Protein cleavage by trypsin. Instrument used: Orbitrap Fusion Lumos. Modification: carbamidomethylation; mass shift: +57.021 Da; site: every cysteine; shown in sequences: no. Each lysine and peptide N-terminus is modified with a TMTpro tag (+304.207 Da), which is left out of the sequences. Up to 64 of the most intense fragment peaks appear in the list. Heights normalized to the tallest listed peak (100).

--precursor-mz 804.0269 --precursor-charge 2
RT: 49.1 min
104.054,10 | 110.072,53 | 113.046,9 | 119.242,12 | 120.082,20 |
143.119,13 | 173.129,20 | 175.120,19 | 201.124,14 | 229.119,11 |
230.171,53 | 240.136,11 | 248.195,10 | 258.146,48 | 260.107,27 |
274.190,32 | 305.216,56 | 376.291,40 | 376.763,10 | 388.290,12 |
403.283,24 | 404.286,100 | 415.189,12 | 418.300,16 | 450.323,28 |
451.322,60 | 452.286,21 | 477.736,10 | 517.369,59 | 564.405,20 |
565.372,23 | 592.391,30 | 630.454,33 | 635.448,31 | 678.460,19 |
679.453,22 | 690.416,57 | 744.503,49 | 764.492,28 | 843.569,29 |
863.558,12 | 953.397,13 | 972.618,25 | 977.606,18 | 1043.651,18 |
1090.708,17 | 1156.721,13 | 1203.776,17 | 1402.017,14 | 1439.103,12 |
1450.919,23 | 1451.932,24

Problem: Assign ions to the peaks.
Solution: 451.322 y1 +K; 564.405 y2 +L; 635.448 y3 +A; 764.492 y4 +E; 863.558 y5 +V; 977.606 y6 +N; 1090.708 y7 +L; 1203.776 y8 +I; 404.286 b1 +V; 517.369 b2 +I; 630.454 b3 +L; 744.503 b4 +N; 843.569 b5 +V; 972.618 b6 +E; 1043.651 b7 +A; 1156.721 b8 +L; 376.291 a1; 201.124 VE-CO internal; 229.119 VE internal; 305.216 whole tag

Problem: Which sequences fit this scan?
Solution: {"VILNVEALK": 0.99}

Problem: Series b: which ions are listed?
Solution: b1, b2, b3, b4, b5, b6, b7 and b8.

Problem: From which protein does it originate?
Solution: DENN domain-containing protein 10 (Dennd10, Q9D8N2), residues 325 to 333.

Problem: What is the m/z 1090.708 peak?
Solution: The peak at m/z 1090.708 is assigned to y7, which represents the last 7 residues (LNVEALK), charge 1+.

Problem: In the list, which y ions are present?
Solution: y1, y2, y3, y4, y5, y6, y7 and y8.